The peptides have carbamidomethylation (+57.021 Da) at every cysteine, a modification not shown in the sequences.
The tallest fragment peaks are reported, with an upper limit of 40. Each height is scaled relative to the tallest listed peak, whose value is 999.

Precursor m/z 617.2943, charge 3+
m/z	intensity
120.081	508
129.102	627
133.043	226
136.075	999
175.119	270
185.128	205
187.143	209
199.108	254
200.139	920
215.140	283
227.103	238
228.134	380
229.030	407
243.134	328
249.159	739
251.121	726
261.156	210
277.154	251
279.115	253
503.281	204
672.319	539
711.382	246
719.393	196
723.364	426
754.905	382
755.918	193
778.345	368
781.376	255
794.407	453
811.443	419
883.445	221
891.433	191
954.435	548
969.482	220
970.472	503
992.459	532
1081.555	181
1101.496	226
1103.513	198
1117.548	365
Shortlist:
1) YLETPEFSGDGAHALSR (fairly confident, 90%)
Modifications: none | Calculated mass: 1848.8642 Da | Share of listed intensity explained: 34% | Bond coverage: 7 of 16 | Taxon: Homo sapiens | Order not fixed by the main ion series: Y1-L2, E3-T4, P5-E6, G9-D10, G11-S16
What each peak is: 136.08 [immonium Y], 249.16 [a2], 672.32 [y13 2+], 120.08 [immonium F], 970.47 [y10], 778.35 [y15-H2O 2+], 1117.55 [y11], 175.12 [y1], 277.15 [b2], 711.38 [y7], 883.45 [y9]

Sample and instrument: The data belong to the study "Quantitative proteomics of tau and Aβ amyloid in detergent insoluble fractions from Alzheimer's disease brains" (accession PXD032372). The sample originates from Homo sapiens. Experimental condition: material: frontal cortex; clinical group: Alzheimer's disease. The digest was prepared with trypsin. Setup: Orbitrap Eclipse, HCD.